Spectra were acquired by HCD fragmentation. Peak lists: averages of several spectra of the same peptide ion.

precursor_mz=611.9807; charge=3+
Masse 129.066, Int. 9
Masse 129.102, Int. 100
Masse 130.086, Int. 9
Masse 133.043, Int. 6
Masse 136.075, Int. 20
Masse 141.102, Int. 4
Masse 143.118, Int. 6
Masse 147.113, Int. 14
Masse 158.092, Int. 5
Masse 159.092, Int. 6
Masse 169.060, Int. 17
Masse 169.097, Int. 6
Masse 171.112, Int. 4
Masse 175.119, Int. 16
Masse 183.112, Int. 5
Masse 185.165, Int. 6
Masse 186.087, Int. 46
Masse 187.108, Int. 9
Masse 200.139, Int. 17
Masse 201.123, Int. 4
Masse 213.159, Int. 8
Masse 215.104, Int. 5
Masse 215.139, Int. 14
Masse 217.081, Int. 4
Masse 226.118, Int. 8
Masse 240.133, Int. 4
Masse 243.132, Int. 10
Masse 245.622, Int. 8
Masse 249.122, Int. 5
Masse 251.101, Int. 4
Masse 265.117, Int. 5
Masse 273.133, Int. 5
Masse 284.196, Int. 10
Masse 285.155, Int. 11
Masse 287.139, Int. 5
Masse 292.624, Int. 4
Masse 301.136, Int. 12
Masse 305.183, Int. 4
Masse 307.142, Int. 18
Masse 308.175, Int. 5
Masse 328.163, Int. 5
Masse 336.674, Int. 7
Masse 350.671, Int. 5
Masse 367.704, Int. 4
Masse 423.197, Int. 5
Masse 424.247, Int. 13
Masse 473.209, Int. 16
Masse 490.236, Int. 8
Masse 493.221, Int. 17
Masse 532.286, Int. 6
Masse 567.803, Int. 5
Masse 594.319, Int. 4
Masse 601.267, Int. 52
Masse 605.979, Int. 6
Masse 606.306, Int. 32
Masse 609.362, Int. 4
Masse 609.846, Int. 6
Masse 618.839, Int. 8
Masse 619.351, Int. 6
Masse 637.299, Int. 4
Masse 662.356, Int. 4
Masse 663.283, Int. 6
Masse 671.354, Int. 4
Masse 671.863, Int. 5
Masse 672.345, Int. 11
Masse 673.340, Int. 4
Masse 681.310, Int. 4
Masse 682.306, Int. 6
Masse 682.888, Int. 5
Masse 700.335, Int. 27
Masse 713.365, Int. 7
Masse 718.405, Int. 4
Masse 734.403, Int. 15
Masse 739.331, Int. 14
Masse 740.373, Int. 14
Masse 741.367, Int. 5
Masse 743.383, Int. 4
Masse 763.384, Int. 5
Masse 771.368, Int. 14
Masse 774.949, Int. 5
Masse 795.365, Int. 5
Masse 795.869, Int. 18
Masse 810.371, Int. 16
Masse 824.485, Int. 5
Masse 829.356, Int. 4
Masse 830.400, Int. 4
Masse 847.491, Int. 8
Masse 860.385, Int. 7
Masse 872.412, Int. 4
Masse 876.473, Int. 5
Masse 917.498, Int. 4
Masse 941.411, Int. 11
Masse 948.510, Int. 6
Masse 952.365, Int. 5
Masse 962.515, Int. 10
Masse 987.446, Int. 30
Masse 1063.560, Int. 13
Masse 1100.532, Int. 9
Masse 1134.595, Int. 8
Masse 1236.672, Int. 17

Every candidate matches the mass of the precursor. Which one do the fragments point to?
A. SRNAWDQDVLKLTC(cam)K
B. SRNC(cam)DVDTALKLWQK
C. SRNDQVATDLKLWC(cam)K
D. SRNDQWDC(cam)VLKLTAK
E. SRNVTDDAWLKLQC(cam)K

C, SRNDQVATDLKLWC(cam)K.

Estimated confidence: 99%
Assigned peaks: 129.102 [y1-H2O] | 601.267 [b5] | 606.306 [y4] | 987.446 [b9] | 700.335 [b6] | 307.142 [y2] | 493.221 [y3] | 473.209 [b4] | 734.403 [y5] | 771.368 [b7] | 147.113 [y1] | 424.247 [y6 2+] | 1063.560 [y8] | 301.136 [b5 2+] | 672.345 [a6] | 962.515 [y7] | 130.086 [y1-NH3] | 1100.532 [b10] | 847.491 [y6] | 1134.595 [y9] | 159.092 [W immonium] | 133.043 [C(cam) immonium] | 605.979 [p-H2O 3+] | 532.286 [y8 2+] | 567.803 [y9 2+] | 671.863 [b12 2+ 13C] | 350.671 [b6 2+] | 662.356 [b12-H2O 2+] | 367.704 [y5 2+] | 292.624 [b5-NH3 2+] | 671.354 [b12 2+] | 743.383 [a7] | 673.340 [a6 13C] | 872.412 [b8]